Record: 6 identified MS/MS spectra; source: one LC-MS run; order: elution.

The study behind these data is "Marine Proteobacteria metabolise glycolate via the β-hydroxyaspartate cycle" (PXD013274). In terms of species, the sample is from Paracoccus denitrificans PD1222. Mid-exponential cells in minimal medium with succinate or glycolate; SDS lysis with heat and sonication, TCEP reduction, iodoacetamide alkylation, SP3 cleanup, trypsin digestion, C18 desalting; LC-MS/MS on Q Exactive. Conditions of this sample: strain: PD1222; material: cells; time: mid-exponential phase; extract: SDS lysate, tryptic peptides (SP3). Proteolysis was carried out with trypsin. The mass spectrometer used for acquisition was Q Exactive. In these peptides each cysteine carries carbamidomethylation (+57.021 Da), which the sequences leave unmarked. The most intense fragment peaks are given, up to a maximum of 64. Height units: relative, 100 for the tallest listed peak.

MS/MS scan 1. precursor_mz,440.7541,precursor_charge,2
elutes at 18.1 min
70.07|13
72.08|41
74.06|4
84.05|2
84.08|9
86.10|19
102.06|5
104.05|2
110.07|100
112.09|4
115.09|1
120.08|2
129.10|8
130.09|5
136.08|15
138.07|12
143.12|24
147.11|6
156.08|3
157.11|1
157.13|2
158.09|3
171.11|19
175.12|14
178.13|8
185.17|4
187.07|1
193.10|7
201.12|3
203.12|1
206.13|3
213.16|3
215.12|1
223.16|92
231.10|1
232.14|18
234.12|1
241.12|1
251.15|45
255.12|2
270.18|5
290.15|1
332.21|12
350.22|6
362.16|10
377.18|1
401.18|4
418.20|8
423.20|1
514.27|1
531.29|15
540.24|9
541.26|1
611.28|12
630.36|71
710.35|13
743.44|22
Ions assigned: 175.12 [y1 +R] | 232.14 [y2 +G] | 418.20 [y4 +GE] | 531.29 [y5 +L] | 630.36 [y6 +V] | 743.44 [y7 +I] | 251.15 [b2 +HI] | 350.22 [b3 +V] | 157.11 [y1-18] | 158.09 [y1-17] | 215.12 [y2-17] | 401.18 [y4-17] | 514.27 [y5-17] | 332.21 [b3-18] | 223.16 [a2] | 143.12 [int(LG-28)] | 171.11 [int(LG)] | 185.17 [int(IV-28)] | 187.07 [int(GE)] | 213.16 [int(IV)] | 270.18 [int(VLG)] | 72.08 [imm(V)] | 84.05 [imm(E-18)] | 86.10 [imm(L/I)] | 102.06 [imm(E)] | 110.07 [imm(H)] | 112.09 [imm(R-17)]
Proposed sequence: HIVLGEGR
Reliability: 0.99

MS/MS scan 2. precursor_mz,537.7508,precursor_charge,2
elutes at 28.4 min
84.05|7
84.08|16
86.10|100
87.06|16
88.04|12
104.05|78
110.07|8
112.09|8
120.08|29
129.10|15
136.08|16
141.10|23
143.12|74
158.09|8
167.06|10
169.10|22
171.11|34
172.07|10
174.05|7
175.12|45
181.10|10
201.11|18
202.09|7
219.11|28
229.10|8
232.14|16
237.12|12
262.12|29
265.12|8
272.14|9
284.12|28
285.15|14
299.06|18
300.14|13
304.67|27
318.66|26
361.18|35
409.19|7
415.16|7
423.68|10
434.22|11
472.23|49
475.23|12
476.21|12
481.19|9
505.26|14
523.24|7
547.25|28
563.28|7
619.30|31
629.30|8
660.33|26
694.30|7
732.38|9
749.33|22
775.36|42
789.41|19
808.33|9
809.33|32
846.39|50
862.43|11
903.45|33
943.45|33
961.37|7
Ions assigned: 175.12 [y1 +R] | 232.14 [y2 +G] | 361.18 [y3 +E] | 476.21 [y4 +D] | 547.25 [y5 +A] | 660.33 [y6 +L] | 775.36 [y7 +D] | 846.39 [y8 +A] | 943.45 [y9 +P] | 472.23 [y9(2+)] | 229.10 [b2 +MP] | 300.14 [b3 +A] | 415.16 [b4 +D] | 158.09 [y1-17] | 265.12 [y5-18(2+)] | 201.11 [a2] | 141.10 [int(PA-28)] | 169.10 [int(PA)] | 284.12 [int(PAD)] | 84.05 [imm(E-18)] | 86.10 [imm(L/I)] | 88.04 [imm(D)] | 104.05 [imm(M)] | 112.09 [imm(R-17)]
Proposed sequence: MPADLADEGR
Reliability: 0.90

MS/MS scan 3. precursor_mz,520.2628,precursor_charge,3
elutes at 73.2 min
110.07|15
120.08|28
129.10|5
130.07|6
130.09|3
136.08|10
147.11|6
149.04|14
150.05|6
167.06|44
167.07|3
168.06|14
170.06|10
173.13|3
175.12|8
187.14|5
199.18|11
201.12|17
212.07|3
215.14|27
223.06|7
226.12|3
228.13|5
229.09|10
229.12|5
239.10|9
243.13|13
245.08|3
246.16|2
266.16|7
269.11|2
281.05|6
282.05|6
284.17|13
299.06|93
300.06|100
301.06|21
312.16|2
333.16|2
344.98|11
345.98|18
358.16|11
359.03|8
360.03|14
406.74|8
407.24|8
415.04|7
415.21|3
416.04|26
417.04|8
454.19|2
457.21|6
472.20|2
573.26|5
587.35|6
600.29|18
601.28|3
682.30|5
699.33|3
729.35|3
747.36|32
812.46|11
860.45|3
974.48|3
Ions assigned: 147.11 [y1 +K] | 284.17 [y2 +H] | 415.21 [y3 +M] | 600.29 [y5 +GQ] | 747.36 [y6 +F] | 860.45 [y7 +I] | 974.48 [y8 +N] | 243.13 [b2 +LE] | 358.16 [b3 +D] | 699.33 [b6 +INN] | 129.10 [y1-18] | 130.09 [y1-17] | 266.16 [y2-18] | 682.30 [b6-17] | 215.14 [a2] | 333.16 [int(FGQ)] | 454.19 [int(GQMH)] | 457.21 [int(DINN)] | 110.07 [imm(H)] | 120.08 [imm(F)]
Proposed sequence: LEDINNIFGQMHK
Reliability: 0.99

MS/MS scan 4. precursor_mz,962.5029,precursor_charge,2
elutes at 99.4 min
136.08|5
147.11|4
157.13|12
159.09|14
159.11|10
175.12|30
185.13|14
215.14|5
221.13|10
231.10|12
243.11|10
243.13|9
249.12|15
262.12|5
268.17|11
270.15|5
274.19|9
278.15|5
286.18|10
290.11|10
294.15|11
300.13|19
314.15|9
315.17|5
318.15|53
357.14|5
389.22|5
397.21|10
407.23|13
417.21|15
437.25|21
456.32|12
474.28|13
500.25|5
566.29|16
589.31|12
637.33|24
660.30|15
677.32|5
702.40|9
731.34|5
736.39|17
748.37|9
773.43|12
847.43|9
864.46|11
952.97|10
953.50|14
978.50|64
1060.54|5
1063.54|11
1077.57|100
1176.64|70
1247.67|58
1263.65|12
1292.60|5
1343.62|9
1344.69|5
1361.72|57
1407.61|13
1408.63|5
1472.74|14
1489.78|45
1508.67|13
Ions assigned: 175.12 [y1 +R] | 274.19 [y2 +V] | 437.25 [y3 +Y] | 566.29 [y4 +E] | 637.33 [y5 +A] | 736.39 [y6 +V] | 864.46 [y7 +Q] | 978.50 [y8 +N] | 1077.57 [y9 +V] | 1176.64 [y10 +V] | 1247.67 [y11 +A] | 1361.72 [y12 +N] | 1489.78 [y13 +Q] | 249.12 [b2 +FT] | 748.37 [b7] | 847.43 [b8 +V] | 1060.54 [b10 +VN] | 1344.69 [y12-17] | 1472.74 [y13-17] | 318.15 [b3-18] | 417.21 [b4-18] | 660.30 [b6-17] | 731.34 [b7-17] | 221.13 [a2] | 953.50 [precursor-18(2+)] | 243.11 [int(QN)] | 314.15 [int(QNA)] | 315.17 [int(SVQ)] | 136.08 [imm(Y)]
Proposed sequence: FTSVQNAVVNQVAEYVR
Reliability: 0.99

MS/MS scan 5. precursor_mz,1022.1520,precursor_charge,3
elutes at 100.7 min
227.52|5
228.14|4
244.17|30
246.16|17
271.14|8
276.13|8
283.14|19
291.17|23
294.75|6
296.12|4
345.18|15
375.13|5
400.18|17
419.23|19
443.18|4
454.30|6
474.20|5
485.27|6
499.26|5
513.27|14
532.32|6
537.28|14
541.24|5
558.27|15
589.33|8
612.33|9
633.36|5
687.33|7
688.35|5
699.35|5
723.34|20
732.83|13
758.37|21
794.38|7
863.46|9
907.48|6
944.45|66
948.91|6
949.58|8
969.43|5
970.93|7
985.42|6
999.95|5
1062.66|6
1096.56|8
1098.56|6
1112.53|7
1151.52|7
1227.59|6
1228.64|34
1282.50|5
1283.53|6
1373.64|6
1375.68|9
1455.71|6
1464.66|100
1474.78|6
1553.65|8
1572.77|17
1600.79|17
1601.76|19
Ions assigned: 537.28 [y5] | 723.34 [y7 +GE] | 794.38 [y8 +A] | 907.48 [y9 +L] | 1151.52 [y11 +ED] | 1464.66 [y14 +PSE] | 732.83 [y14(2+)] | 758.37 [b6] | 944.45 [b7 +W] | 1112.53 [b9 +PA] | 1373.64 [b11 +NF] | 687.33 [b11(2+)] | 1600.79 [b13 +QV] | 276.13 [int(FGA)] | 283.14 [int(PAN)] | 443.18 [int(PSEE)] | 558.27 [int(PANFQ)]
Proposed sequence: RIETEEWPANFQVPSEEDLAGEFGASR
Reliability: 0.90

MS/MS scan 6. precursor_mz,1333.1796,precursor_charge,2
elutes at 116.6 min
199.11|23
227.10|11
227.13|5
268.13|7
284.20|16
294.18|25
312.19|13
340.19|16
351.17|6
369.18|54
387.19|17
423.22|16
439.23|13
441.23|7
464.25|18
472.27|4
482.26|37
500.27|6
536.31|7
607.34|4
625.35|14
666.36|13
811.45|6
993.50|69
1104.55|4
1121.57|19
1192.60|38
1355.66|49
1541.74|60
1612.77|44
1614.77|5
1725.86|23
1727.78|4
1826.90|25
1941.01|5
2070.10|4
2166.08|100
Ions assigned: 439.23 [y3 +YTR] | 666.36 [y5 +QV] | 993.50 [y8 +PTE] | 1121.57 [y9 +Q] | 1192.60 [y10 +A] | 1355.66 [y11 +Y] | 1541.74 [y12 +W] | 1612.77 [y13 +A] | 1725.86 [y14 +L] | 1826.90 [y15 +T] | 2166.08 [y18 +PEL] | 387.19 [b4] | 500.27 [b5 +I] | 268.13 [b3-18] | 369.18 [b4-18] | 482.26 [b5-18] | 199.11 [int(PT)] | 227.10 [int(PE)] | 294.18 [int(PTI-18)] | 312.19 [int(PTI)] | 340.19 [int(IPE)] | 441.23 [int(TIPE)] | 625.35 [int(PELTLA)]
Proposed sequence: TSPTIPELTLAWYAQPTEQVYTR
Reliability: 0.98